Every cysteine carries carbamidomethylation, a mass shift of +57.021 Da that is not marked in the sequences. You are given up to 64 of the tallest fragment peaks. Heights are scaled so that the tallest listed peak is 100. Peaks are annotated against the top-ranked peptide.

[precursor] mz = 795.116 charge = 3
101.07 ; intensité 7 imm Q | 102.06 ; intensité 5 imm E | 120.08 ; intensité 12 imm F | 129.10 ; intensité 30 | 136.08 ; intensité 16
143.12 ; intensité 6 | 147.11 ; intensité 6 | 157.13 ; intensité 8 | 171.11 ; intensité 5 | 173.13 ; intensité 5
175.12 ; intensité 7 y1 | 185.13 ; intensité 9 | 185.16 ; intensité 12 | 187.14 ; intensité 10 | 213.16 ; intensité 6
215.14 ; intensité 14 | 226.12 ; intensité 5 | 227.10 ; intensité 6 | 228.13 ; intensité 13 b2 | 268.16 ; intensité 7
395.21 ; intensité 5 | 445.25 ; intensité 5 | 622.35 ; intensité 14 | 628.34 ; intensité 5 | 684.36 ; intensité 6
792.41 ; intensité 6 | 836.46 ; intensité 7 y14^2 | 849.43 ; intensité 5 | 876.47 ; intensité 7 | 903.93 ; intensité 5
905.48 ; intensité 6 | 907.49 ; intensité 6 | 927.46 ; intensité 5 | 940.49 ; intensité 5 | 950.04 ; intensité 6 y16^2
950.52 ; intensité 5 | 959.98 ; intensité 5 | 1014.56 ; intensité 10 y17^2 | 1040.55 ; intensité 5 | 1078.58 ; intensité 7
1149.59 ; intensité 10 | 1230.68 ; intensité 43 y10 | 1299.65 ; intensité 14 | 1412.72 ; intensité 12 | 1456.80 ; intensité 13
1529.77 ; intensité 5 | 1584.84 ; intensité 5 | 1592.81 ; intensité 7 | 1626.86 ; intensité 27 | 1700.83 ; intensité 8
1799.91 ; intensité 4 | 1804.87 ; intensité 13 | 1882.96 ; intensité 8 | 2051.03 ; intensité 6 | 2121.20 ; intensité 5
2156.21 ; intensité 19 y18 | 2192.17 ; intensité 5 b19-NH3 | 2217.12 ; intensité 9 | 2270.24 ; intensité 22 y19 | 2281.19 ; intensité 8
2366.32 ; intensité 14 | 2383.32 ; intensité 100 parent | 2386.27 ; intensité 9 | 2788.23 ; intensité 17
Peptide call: INKEQVSQLLPEKFAEQLIR
Confidence in the match: probable, 90%
Share of listed intensity explained: 37%
Bonds covered: 7 of 19
Source protein: Deoxynucleoside triphosphate triphosphohydrolase SAMHD1 (Samhd1, Q60710)
Residues: 574-593
Taxon: Mus musculus
Order not shown by the fragments: Q5-V6, S7-L10, P11-I19

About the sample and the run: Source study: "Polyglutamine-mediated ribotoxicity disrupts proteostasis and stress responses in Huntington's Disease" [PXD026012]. The study covers Homo sapiens and Mus musculus. The sample: method: HCD, Orbitrap MS/MS peak list (MaxQuant). Enzymatic digestion was performed using trypsin. Processing: isotope clusters collapsed and converted to charge 1; other peaks left as measured.